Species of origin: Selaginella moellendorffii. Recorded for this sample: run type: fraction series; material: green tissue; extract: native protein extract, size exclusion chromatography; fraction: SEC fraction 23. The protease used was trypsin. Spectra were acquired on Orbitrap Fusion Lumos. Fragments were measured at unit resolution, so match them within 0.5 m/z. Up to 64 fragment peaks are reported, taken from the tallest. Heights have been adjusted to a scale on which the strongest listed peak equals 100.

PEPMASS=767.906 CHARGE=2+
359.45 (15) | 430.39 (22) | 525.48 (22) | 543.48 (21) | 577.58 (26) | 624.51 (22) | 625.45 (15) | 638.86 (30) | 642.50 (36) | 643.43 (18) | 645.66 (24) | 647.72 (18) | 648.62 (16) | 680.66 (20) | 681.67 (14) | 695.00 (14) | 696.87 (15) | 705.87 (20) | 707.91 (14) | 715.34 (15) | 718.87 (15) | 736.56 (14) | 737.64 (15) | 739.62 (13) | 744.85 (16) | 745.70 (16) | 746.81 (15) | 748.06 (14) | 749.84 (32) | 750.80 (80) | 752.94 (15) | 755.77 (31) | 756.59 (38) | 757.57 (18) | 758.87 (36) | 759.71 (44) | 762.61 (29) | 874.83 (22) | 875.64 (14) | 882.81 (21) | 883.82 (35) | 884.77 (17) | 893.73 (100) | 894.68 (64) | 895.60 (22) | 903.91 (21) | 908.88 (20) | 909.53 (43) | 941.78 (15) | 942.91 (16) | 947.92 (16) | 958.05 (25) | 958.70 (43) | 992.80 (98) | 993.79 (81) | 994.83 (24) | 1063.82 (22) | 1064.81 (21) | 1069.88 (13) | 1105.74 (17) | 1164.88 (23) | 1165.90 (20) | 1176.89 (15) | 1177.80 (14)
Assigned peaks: {"y3 +ALR": 359.45, "y4 +A": 430.39, "y5 +F": 577.58, "y7 +NA": 762.61, "y8 +M": 893.73, "y9 +V": 992.80, "y10 +A": 1063.82, "y11 +T": 1164.88, "b5": 543.48, "b6 +V": 642.50, "b9 +MNA": 958.70, "b10 +F": 1105.74, "b11 +A": 1176.89, "b5-H2O": 525.48, "b6-H2O": 624.51, "p-H2O^2": 758.87, "b6 iso1": 643.43, "y8 iso1": 894.68, "y11 iso1": 1165.90}
Sequences that fit:
#1 ELQTAVMNAFAALR (prob. 99%)
Modifications: none
Formula: C67H111N19O20S
Monoisotopic mass: 1533.7973 Da
Share of listed intensity explained: 38%
Backbone bonds with an ion: 8 of 13
Precursor neutral mass: 1533.797 Da
Stretches of unproven order: E1-Q3, N8-A9, A12-R14